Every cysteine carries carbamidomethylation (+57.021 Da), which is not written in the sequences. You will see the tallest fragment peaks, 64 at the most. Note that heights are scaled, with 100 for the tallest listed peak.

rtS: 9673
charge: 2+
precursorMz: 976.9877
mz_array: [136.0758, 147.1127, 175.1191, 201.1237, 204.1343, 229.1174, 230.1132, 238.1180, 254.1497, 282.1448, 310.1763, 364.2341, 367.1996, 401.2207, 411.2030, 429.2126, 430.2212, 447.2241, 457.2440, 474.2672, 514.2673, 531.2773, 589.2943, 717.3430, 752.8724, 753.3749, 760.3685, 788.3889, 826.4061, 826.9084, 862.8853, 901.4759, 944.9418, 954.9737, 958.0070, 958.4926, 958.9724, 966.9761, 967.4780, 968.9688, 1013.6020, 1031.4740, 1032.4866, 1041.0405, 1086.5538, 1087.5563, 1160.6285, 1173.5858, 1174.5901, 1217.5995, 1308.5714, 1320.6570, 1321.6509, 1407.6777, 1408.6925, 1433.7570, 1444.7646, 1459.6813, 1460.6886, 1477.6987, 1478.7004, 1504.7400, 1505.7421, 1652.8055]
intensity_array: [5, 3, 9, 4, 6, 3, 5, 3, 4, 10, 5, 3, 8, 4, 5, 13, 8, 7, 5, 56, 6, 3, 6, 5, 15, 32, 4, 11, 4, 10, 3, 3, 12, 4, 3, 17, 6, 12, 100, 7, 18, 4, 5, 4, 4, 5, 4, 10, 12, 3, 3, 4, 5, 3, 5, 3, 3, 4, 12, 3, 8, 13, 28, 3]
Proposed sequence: ATKFPSFSQ[Deamidated]GLAQDPTTR, 95%
Modifications: deamidation on Q9 | Calculated mass: 1951.9640 Da | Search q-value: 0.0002
Peaks accounted for: y1 (175.12), y4-17 (457.24), y4 (474.27), y5 (589.29), y6 (717.34), y14^2 (753.37), y7 (788.39), y15^2 (826.91), y8 (901.48), y9 (958.49), y10 (1087.56), y11 (1174.59), y12 (1321.65), y13 (1408.69), y14 (1505.74), y15 (1652.81)

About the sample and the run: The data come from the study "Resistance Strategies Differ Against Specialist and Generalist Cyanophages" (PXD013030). Sample details: organism: Synechococcus; treatment: cyanophage infection. Protease used: trypsin. The fragmentation method was HCD, and the measurements were made on Q Exactive.